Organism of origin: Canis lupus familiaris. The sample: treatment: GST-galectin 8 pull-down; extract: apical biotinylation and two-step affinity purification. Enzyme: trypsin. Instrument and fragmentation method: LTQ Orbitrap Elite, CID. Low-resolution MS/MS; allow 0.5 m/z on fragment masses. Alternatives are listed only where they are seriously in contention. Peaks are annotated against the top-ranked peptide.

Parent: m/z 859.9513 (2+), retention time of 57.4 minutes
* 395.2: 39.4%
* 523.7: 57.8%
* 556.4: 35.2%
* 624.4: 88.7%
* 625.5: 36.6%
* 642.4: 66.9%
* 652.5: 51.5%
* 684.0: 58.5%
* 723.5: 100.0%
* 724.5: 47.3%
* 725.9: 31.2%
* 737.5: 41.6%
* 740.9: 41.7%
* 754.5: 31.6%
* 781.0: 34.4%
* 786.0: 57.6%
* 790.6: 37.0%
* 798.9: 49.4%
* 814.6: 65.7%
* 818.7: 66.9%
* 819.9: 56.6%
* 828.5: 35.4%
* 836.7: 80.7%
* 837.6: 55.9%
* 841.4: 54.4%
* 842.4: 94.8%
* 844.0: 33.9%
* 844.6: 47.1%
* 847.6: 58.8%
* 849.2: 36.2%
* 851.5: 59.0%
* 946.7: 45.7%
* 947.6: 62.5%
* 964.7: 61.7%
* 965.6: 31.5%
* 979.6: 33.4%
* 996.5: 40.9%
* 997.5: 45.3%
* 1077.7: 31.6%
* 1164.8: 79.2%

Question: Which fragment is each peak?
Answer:
m/z 395.2: y3 +FTK
m/z 652.5: y5 +EK
m/z 723.5: y6 +A
m/z 836.7: y7 +I
m/z 964.7: y8 +Q
m/z 1077.7: y9 +L
m/z 1164.8: y10 +S
m/z 642.4: b6
m/z 996.5: b9 +LQI
m/z 624.4: b6-H2O
m/z 625.5: b6-H2O isotope
m/z 724.5: y6 isotope
m/z 837.6: y7 isotope
m/z 965.6: y8 isotope

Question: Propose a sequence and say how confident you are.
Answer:
1. [-17.0265]-QELSNSLQIAEKFTK (99%)

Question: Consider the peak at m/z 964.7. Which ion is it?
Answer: The m/z 964.7 peak is y8, meaning the last 8 residues (QIAEKFTK), charge 1+.